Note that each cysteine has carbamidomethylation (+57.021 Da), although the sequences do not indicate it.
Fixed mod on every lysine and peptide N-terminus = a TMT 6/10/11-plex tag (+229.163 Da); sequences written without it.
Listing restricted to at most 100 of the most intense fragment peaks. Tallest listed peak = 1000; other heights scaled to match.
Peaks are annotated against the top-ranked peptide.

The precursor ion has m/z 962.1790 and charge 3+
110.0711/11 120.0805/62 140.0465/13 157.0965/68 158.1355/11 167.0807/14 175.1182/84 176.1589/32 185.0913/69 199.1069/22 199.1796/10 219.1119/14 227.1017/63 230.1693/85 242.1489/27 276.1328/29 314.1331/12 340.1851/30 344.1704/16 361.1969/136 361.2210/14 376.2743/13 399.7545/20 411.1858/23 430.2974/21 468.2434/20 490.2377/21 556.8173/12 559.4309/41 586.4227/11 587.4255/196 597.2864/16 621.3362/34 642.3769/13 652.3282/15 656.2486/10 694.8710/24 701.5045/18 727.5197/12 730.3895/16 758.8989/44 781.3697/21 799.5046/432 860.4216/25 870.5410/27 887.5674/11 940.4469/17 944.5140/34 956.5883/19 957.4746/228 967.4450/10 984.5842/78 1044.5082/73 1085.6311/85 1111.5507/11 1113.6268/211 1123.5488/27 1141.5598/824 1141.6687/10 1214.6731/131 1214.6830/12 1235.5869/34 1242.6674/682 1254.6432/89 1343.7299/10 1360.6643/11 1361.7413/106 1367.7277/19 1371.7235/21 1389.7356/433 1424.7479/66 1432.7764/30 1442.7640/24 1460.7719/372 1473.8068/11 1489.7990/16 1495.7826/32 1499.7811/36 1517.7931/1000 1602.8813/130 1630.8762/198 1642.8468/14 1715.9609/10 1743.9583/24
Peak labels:
175.12 → y1
361.20 → y2
490.24 → y3
860.42 → y6
957.47 → y7
1044.51 → y8
1141.56 → y9
1254.64 → y10
1367.73 → y11
1424.75 → y12
1495.78 → y13
1642.85 → y14
587.43 → b1
799.50 → b3
870.54 → b4
984.58 → b5
1113.63 → b6
1242.67 → b7
1389.74 → b8
1460.77 → b9
1517.79 → b10
1630.88 → b11
1743.96 → b12
344.17 → y2-NH3
940.45 → y7-NH3
1123.55 → y9-H2O
1371.72 → b8-H2O
1442.76 → b9-H2O
1499.78 → b10-H2O
559.43 → a1
956.59 → a5
1085.63 → a6
1214.67 → a7
1361.74 → a8
1432.78 → a9
1489.80 → a10
1602.88 → a11
1715.96 → a12
157.10 → PS-CO internal
167.08 → PS-H2O internal
185.09 → PS internal
199.11 → PE-CO internal
219.11 → FA internal
227.10 → PE internal
242.15 → LQ internal
276.13 → FAG internal
314.13 → SPE internal
340.19 → PEL internal
411.19 → PSPE internal
468.24 → PELQ internal
597.29 → PELQE internal
652.33 → PSPELQ internal
656.25 → PDANEE internal
120.08 → F immonium
230.17 → tag ion
Putative peptide: KPDANEEFAGLIPSPELQEWR (confident, 99%)
Chemical formula: C125[13C]8H204N30[15N]2O39 | Precursor error: -0.7 ppm | Organism: Nematostella vectensis | Measured neutral mass: 2883.515 Da | Stretches of unproven order: P2-D3, E16-Q18

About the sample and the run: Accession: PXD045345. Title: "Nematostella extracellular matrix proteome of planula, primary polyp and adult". Sampled organism(s): Nematostella vectensis. Experimental condition: material: decellularized mesoglea (extracellular matrix). Proteins were subjected to digestion with trypsin. Measured on Q Exactive.